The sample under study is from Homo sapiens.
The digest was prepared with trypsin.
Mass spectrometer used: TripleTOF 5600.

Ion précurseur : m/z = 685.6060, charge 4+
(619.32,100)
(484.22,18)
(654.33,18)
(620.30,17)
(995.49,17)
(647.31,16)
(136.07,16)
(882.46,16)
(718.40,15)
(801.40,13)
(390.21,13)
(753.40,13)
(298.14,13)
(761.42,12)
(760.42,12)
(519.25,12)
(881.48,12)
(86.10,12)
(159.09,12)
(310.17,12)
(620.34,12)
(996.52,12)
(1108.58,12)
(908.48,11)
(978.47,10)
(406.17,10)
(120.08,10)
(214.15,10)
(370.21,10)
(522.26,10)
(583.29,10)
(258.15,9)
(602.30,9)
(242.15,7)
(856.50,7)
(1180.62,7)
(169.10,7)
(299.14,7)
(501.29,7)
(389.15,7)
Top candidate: YNQIQLFAPAEWVALNYVPFAER
Conf.: 90%
Runners-up: -
Mods: none | Elemental formula: C131H187N31O34 | Theoretical neutral mass: 2738.3857 Da | Precursor error: +3.4 ppm | Bonds covered: 8 of 22 | Neutral mass: 2738.395 Da | Order not fixed by the main ion series: Y1-Q3, L6-A14, N16-Y17, F20-R23
Annotated peaks:
- imm(L/I), 86.10
- imm(F), 120.08
- imm(Y), 136.07
- imm(W), 159.09
- AP internal, 169.10
- QI-CO internal, 214.15
- QI internal, 242.15
- y5 2+, 310.17
- QIQ internal, 370.21
- b3-NH3, 389.15
- b3, 406.17
- PAEW internal, 484.22
- b4, 519.25
- y4, 522.26
- y5-NH3, 602.30
- y5, 619.32
- b5, 647.31
- y6, 718.40
- y8-NH3, 978.47
- y8, 995.49
- y9, 1108.58